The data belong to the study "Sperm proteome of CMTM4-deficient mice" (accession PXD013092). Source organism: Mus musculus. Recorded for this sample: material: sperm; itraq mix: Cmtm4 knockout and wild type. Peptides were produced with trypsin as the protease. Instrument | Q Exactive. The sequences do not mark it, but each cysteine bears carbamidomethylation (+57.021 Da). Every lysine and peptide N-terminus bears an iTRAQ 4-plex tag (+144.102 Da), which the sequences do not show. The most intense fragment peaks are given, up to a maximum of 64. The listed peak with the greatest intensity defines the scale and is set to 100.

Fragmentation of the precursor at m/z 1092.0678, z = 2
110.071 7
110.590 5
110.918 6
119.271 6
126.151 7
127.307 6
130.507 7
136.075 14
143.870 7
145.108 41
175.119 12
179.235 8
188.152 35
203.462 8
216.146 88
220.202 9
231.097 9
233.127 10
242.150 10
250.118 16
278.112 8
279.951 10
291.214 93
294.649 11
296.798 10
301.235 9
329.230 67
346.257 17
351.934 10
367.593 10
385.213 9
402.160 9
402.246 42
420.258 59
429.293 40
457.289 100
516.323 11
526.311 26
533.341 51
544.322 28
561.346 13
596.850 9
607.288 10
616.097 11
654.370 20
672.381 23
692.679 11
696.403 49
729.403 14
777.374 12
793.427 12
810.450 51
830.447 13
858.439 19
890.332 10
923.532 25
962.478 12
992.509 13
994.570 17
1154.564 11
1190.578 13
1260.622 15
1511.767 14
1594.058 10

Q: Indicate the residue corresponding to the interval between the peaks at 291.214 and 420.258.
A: The spacing comes out at 129.044. That corresponds to glutamate (E), residue mass 129.043.

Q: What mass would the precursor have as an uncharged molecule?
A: Take the m/z, subtract 1.00728, multiply what remains by 2, and you get 2182.121 Da.

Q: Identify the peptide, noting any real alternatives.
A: ALQSQGETTEAINYLEK
ID confidence: probable, 90%

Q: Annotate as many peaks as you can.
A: 136.08 Y immonium; 145.11 cleaved tag; 188.15 a1; 216.15 b1; 231.10 ET internal; 242.15 LQ internal; 250.12 NY-CO internal; 278.11 NY internal; 291.21 y1; 301.24 a2; 329.23 b2; 402.16 SQGE internal; 402.25 y2-H2O; 420.26 y2; 429.29 a3; 457.29 b3; 516.32 a4; 526.31 b4-H2O; 533.34 y3; 544.32 b4; 654.37 b5-H2O; 672.38 b5; 696.40 y4; 729.40 b6; 793.43 y5-NH3; 810.45 y5; 830.45 a7; 858.44 b7; 923.53 y6; 994.57 y7; 1260.62 b11; 1511.77 y12